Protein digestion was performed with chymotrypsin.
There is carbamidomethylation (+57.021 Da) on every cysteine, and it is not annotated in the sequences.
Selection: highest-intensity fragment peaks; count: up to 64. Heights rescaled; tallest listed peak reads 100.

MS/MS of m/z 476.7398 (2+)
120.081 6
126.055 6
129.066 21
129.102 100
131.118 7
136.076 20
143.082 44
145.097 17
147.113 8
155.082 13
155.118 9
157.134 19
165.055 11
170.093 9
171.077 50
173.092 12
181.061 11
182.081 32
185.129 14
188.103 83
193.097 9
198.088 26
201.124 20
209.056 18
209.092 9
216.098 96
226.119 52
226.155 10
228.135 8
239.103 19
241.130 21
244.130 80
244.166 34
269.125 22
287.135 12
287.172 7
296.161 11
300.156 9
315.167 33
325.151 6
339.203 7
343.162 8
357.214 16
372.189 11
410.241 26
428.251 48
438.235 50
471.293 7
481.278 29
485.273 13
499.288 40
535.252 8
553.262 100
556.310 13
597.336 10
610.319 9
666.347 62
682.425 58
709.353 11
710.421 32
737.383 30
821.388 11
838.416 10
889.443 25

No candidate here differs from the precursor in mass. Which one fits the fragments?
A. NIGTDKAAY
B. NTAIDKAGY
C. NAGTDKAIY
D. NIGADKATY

Candidate B, NTAIDKAGY. Matches among the b and y ions: 4 for A, 8 for B, 2 for C and 4 for D.

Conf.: very strong
Ion assignments: 136.08 -> imm(Y) | 182.08 -> y1 | 188.10 -> a2 | 198.09 -> b2-H2O | 216.10 -> b2 | 239.10 -> y2 | 269.13 -> b3-H2O | 287.14 -> b3 | 300.16 -> AID internal | 315.17 -> DKA internal | 357.21 -> IDK internal | 372.19 -> DKAG internal | 428.25 -> AIDK internal | 438.24 -> y4 | 535.25 -> y5-H2O | 553.26 -> y5 | 666.35 -> y6 | 737.38 -> y7